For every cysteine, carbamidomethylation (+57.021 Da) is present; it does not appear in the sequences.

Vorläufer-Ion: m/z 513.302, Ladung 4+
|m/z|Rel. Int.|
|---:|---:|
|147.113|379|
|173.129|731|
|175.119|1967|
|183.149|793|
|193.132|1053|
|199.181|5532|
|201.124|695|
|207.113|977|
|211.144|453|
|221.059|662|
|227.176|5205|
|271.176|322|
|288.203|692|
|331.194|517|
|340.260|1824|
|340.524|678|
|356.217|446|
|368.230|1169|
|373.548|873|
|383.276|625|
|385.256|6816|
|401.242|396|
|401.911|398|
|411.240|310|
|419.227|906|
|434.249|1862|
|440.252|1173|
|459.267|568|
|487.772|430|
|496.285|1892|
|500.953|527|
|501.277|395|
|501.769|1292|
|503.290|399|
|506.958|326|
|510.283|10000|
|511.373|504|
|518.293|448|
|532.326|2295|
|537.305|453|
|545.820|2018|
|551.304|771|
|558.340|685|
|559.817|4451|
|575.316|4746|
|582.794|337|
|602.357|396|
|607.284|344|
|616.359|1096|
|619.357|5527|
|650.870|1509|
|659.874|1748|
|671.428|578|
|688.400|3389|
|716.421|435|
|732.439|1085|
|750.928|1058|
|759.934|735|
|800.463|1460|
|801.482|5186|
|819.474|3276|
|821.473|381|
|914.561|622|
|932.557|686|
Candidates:
1. RIIKPCNHVLSLSFPIR, probability 0.99
Formula: C93H156N28O22S; Monoisotopic mass: 2049.1670 Da; Explained intensity: 67%; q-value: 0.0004; From protein: Glutamate dehydrogenase 1, mitochondrial (Glud1, P26443); Protein's organism: Mus musculus; Neutral mass: 2049.179 Da; Cleavage: one end was not made by the enzyme; Stretches of unproven order: R1-I3, P5-H8
Assignments: y1 175.119 | y2 288.203 | y3 385.256 | y3++ 193.132 | y4 532.326 | y5 619.357 | y6 732.439 | y7 819.474 | y8 932.557 | b3 383.276 | b4 511.373 | b8++ 510.283 | b8+++ 340.524 | b9++ 559.817 | b9+++ 373.548 | b10++ 616.359 | b10+++ 411.240 | b11++ 659.874 | b11+++ 440.252 | b12++ 716.421 | b13++ 759.934 | b13+++ 506.958 | y2-NH3 271.176 | y3-NH3 368.230 | b8-H2O++ 501.277 | b8-NH3++ 501.769 | b9-NH3++ 551.304 | b11-H2O++ 650.870 | b13-H2O++ 750.928 | int(LS-CO) 173.129 | int(PI-CO) 183.149 | int(II-CO) 199.181 | int(LS) 201.124 | int(PI) 211.144 | int(II) 227.176 | int(LSLS) 401.242

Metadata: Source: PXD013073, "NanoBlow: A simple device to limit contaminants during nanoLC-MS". The specimen is from Mus musculus. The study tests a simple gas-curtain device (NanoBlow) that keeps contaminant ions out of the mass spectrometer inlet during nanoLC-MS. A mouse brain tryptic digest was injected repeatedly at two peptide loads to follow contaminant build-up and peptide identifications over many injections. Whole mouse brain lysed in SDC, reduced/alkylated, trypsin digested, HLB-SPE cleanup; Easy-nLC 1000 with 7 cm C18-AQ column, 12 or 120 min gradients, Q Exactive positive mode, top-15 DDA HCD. Sample details: material: brain tryptic digest; dose: 100 ng peptide injected. Protease used: trypsin. Instrument: Q Exactive, HCD.